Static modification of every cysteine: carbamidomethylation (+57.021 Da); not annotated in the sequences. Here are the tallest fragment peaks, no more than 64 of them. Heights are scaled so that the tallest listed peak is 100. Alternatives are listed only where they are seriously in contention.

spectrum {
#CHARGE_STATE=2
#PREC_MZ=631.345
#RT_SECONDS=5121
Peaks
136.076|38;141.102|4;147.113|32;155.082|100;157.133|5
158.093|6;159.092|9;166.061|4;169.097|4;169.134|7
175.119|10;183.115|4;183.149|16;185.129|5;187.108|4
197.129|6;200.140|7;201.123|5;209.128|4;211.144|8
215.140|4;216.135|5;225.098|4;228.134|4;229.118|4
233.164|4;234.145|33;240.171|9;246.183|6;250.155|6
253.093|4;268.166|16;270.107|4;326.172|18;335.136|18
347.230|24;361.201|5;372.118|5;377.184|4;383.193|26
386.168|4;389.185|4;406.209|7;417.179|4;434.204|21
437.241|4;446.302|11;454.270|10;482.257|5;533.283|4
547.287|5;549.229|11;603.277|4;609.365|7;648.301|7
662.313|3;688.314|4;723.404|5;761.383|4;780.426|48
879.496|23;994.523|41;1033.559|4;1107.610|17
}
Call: GPLDVGNYVISK
Reliability: 99%
Lower-ranked matches: none
Chemical formula: C57H92N14O18
Share of listed intensity explained: 76%
Source protein: Protein unc-45 homolog B (A0A8R2AMH2)
Position in protein: 409-420
Measured neutral mass: 1260.675 Da
Order taken from the database: G1-P2
Fragment assignments: Imm-Y 136.076, y1 147.113, b2 155.082, int(IS-18) 183.115, int(PL-28) 183.149, int(IS) 201.123, int(PL) 211.144, y2-18 216.135, int(LD) 229.118, y2 234.145, a3 240.171, b3-18 250.155, b3 268.166, int(PLD) 326.172, int(GNY) 335.136, y3 347.230, int(NYV) 377.184, b4 383.193, int(DVGN) 386.168, int(VGNY) 434.204, y4 446.302, a5 454.270, b5 482.257, y5 609.365, y6 723.404, y7 780.426, y8 879.496, y9 994.523, y10 1107.610

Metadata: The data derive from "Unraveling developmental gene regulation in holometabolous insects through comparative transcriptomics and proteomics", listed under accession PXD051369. Taxonomy: Bombyx mori. Conditions of this sample: material: whole animal; time: egg, freshly laid (white); stage: egg. The peptides come from proteins digested with trypsin. Acquisition: HCD on Orbitrap Exploris 480.